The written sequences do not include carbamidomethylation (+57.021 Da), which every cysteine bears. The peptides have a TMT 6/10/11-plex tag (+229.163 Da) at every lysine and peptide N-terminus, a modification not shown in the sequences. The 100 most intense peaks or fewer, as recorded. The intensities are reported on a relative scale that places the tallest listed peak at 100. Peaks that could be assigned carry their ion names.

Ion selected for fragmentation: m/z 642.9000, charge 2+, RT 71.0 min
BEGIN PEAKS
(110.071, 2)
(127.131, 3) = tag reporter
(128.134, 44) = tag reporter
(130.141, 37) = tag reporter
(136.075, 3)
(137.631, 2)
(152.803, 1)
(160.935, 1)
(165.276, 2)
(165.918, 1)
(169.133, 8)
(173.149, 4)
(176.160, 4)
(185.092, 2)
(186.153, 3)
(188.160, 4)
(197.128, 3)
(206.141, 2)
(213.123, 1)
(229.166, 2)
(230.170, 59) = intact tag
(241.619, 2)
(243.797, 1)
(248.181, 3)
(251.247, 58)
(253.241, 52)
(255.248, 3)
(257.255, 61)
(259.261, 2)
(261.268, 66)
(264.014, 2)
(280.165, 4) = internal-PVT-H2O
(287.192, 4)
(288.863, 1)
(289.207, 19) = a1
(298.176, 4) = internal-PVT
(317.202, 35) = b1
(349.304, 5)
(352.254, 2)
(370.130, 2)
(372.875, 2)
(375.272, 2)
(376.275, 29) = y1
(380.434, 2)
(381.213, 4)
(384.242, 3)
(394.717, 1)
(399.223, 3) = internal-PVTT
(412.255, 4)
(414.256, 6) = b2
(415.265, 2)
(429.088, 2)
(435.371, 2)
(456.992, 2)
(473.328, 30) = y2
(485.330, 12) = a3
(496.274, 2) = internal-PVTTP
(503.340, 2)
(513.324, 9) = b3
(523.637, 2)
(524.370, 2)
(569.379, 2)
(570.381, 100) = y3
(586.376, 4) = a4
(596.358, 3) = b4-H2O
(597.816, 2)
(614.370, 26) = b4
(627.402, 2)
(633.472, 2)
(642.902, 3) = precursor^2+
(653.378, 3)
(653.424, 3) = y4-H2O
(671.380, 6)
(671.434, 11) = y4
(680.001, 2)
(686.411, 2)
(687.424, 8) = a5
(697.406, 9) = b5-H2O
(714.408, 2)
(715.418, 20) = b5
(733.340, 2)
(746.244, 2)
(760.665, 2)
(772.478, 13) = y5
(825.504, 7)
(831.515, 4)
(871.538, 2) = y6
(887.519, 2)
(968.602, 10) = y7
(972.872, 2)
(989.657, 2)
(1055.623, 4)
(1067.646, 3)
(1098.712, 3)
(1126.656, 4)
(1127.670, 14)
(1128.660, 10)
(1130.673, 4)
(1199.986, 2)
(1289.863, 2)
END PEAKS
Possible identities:
1. SPVTTPPK	99%
Modifications: only the fixed ones | Chemical formula: C53[13C]8H103N11[15N]2O16 | Explained intensity: 54% | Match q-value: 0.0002 | Protein's organism: Mytilus galloprovincialis

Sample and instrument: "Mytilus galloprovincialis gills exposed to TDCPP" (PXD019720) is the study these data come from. Source organism: Mytilus galloprovincialis. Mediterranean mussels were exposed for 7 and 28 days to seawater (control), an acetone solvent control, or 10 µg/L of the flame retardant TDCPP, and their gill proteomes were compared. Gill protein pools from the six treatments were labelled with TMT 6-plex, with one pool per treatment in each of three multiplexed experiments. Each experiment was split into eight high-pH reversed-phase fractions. Sample details: run type: fraction series; material: gills; mixed conditions: control, solvent control (acetone) and TDCPP 10 µg/L at 7 and 28 days; extract: high pH reversed-phase peptide fraction; fraction: fraction 6. Peptides were produced with trypsin as the protease. The data come from LTQ Orbitrap Elite.